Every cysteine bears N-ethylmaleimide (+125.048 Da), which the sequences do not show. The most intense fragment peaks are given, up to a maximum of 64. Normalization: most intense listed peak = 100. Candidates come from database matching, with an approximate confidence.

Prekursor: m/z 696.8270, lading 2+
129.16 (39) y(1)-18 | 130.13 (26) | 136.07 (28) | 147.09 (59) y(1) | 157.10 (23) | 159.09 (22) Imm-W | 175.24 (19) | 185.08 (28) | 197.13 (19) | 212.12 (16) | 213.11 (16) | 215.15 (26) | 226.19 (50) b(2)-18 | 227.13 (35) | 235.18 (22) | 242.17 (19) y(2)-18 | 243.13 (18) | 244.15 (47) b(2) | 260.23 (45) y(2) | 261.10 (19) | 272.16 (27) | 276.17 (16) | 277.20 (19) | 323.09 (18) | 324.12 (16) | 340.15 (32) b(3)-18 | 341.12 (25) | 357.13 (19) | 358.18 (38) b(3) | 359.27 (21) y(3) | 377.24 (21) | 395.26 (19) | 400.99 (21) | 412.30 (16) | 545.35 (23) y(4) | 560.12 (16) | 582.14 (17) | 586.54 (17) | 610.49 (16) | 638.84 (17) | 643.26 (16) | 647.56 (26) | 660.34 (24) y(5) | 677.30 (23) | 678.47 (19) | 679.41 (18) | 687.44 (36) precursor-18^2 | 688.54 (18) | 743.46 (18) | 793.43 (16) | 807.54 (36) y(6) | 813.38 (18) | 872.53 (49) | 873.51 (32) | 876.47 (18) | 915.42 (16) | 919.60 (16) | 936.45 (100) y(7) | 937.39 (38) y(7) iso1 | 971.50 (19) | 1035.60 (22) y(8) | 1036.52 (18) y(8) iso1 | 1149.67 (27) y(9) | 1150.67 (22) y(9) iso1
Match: [Acetyl]-SNNVEM[Oxidation]DWVLK
Estimated probability: 90%
Intensity explained: 44% | Backbone bonds with an ion: 9 of 10 | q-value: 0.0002 | Measured neutral mass: 1391.639 Da

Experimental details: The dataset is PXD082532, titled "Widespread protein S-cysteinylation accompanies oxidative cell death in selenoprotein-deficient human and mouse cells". Species in the dataset: Homo sapiens and Mus musculus. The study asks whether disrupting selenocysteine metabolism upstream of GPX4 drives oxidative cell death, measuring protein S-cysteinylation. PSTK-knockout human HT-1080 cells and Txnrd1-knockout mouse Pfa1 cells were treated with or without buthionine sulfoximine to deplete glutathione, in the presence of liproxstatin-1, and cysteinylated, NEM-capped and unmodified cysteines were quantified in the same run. Sample details: extract: in-gel tryptic digest. Digestion enzyme: trypsin. The peptide ions were fragmented by HCD; the mass spectrometer was Orbitrap Fusion Lumos. The fragment scans are low resolution (about ±0.5 m/z).